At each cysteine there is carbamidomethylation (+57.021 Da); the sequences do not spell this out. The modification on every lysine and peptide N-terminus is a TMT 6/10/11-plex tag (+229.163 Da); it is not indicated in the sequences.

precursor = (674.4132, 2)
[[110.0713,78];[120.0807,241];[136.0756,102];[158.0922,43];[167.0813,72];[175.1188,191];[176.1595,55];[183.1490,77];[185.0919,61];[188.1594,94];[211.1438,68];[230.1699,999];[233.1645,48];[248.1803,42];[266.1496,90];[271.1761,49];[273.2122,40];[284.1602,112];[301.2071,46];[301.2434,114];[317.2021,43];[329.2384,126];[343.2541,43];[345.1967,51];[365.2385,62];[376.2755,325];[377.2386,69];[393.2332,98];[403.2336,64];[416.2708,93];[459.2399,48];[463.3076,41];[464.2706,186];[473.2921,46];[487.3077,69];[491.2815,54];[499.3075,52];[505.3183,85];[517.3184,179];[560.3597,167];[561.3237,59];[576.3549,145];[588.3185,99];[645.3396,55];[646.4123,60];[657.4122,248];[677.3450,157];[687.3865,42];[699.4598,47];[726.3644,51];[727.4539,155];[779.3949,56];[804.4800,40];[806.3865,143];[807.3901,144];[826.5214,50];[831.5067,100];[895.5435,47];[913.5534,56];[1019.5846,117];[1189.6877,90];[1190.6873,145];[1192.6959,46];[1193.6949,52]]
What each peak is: 230.1699 is whole tag; 120.0807 is immonium F; 175.1188 is y1; 517.3184 is b3; 727.4539 is b5; 329.2384 is b1; 1019.5846 is y9; 301.2434 is a1; 831.5067 is y7; 416.2708 is b2; 913.5534 is b7; 499.3075 is b3-H2O; 826.5214 is b6; 271.1761 is y2-NH3; 699.4598 is a5; 895.5435 is b7-H2O; 158.0922 is y1-NH3
Best match: VSTPIVSFIR, 0.99
PTMs: only the fixed ones
Share of listed intensity explained: 40%
Observed mass: 1346.812 Da
Order not fixed by the main ion series: P4-I5, F8-I9

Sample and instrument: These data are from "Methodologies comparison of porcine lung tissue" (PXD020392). Sample source (organism): Sus scrofa domesticus. Conditions of this sample: material: lung tissue; tmt mix: control and hydrogen sulfide inhalation lung samples; fraction: fraction 4. The enzyme used for digestion was trypsin. The fragmentation method was HCD, and the measurements were made on Orbitrap Fusion Lumos.